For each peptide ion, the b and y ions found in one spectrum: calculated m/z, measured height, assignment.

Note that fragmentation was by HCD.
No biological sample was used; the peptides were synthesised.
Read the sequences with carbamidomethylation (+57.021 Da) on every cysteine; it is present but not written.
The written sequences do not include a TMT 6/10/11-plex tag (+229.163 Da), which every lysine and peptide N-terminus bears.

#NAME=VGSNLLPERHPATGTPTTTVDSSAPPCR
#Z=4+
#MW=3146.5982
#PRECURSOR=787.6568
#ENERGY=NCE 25
Peak m/z;Intensity [%];ion
265.131;22;y4²⁺
432.202;4;y3
529.255;100;y4
587.335;13;b4
600.292;26;y5
653.360;13;b17³⁺
666.883;9;b10²⁺
687.043;9;b18³⁺
687.324;22;y6
694.827;13;y13²⁺
700.419;9;b5
720.725;22;b19³⁺
750.928;4;b12²⁺
753.748;17;b20³⁺
774.356;26;y7
792.090;43;b21³⁺
821.101;22;b22³⁺
850.112;22;b23³⁺
873.791;30;b24³⁺
880.486;35;b15²⁺
889.383;70;y8
979.536;9;b17²⁺
988.452;17;y9
1030.060;4;b18²⁺
1080.584;4;b19²⁺
1089.499;9;y10
1168.058;4;y22²⁺
1310.182;13;b24²⁺
1388.647;4;y13

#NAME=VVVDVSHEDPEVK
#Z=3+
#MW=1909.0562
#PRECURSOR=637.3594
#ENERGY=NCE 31
Peak m/z;Intensity [%];ion
329.239;4;b1
351.223;8;y4²⁺
376.276;16;y1
428.307;4;b2
475.344;13;y2
483.285;19;b7²⁺
527.375;3;b3
541.788;13;y7²⁺
547.806;29;b8²⁺
585.304;4;y8²⁺
604.387;6;y3
605.319;100;b9²⁺
634.838;8;y9²⁺
642.402;31;b4
653.846;2;b10²⁺
701.440;94;y4
718.367;5;b11²⁺
741.471;14;b5
767.901;1;b12²⁺
791.420;1;y12²⁺
816.466;19;y5
828.503;27;b6
945.509;10;y6
1209.631;1;b9

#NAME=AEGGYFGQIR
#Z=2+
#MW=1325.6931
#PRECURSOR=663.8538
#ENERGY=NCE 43
Peak m/z;Intensity [%];ion
175.119;74;y1
288.203;10;y2
301.207;53;b1
416.262;5;y3
430.250;25;b2
473.283;10;y4
487.271;12;b3
544.293;56;b4
620.352;10;y5
707.356;100;b5
783.415;4;y6
840.436;6;y7
854.425;27;b6
897.458;40;y8
911.446;27;b7
1026.500;17;y9
1039.505;18;b8

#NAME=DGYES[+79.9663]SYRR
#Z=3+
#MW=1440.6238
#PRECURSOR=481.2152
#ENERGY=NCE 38
Peak m/z;Intensity [%];ion
175.119;68;y1
247.645;8;y3²⁺
291.161;20;y4²⁺
345.197;34;b1
402.219;100;b2
565.282;50;b3
694.325;10;b4

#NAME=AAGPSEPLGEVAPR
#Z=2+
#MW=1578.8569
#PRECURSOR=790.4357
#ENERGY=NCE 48
Peak m/z;Intensity [%];ion
175.119;43;y1
272.172;40;y2
301.207;100;b1
343.209;15;y3
372.244;52;b2
429.266;49;b3
442.277;25;y4
526.319;3;b4
571.320;2;y5
613.351;17;b5
628.341;5;y6
742.393;39;b6
838.478;17;y8
952.530;2;b8
1009.552;2;b9
1138.594;2;b10
1151.605;2;y11
1208.627;1;y12
1279.664;1;y13

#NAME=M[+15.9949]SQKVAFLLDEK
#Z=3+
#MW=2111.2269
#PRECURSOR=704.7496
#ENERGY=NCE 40
Peak m/z;Intensity [%];ion
376.276;46;y1
377.206;5;b1
464.238;2;b2
475.281;8;b4²⁺
505.318;100;y2
524.815;7;b5²⁺
560.333;10;b6²⁺
620.345;48;y3
633.868;8;b7²⁺
690.410;4;b8²⁺
733.429;47;y4
746.952;1;b9²⁺
760.976;5;y9²⁺
825.006;20;y10²⁺
846.513;33;y5
868.522;21;y11²⁺
993.582;28;y6
1048.623;5;b5
1064.619;31;y7
1119.660;2;b6
1163.687;14;y8
1736.966;6;b11

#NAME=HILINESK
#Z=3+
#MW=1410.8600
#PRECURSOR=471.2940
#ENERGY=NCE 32
Peak m/z;Intensity [%];ion
184.118;3;b1²⁺
232.158;3;y2²⁺
240.660;11;b2²⁺
297.202;27;b3²⁺
353.744;9;b4²⁺
367.229;62;b1
376.276;37;y1
410.766;12;b5²⁺
463.308;75;y2
466.784;2;y6²⁺
475.287;5;b6²⁺
480.313;100;b2
592.350;38;y3
593.397;100;b3
706.393;60;y4
819.477;13;y5
820.524;8;b5

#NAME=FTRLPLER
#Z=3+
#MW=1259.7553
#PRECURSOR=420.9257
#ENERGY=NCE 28
Peak m/z;Intensity [%];ion
175.119;73;y1
257.653;37;y4²⁺
304.162;8;y2
314.195;5;y5²⁺
317.697;90;b3²⁺
374.239;23;b4²⁺
377.239;13;b1
392.245;4;y6²⁺
417.246;13;y3
422.766;4;b5²⁺
442.769;7;y7²⁺
478.286;10;b2
479.308;33;b6²⁺
514.298;78;y4
543.829;100;b7²⁺
627.382;21;y5

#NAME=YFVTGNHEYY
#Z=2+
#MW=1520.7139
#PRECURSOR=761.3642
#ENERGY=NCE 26
Peak m/z;Intensity [%];ion
182.081;3;y1
345.145;2;y2
393.234;3;b1
524.774;30;b7²⁺
540.302;3;b2
589.296;100;b8²⁺
611.246;4;y4
639.370;6;b3
670.827;42;b9²⁺
740.418;5;b4
797.440;5;b5
883.358;2;y7
911.482;36;b6
1048.541;6;b7
1129.495;1;y9
1177.584;2;b8

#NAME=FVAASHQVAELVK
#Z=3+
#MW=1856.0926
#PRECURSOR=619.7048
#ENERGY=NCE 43
Peak m/z;Intensity [%];ion
376.276;100;y1
377.239;33;b1
421.740;37;b6²⁺
475.344;56;y2
476.307;34;b2
485.769;74;b7²⁺
535.303;9;b8²⁺
547.344;53;b3
570.822;4;b9²⁺
588.428;30;y3
618.381;72;b4
705.413;99;b5
717.471;18;y4
788.508;30;y5
842.472;9;b6
887.576;11;y6
1015.635;1;y7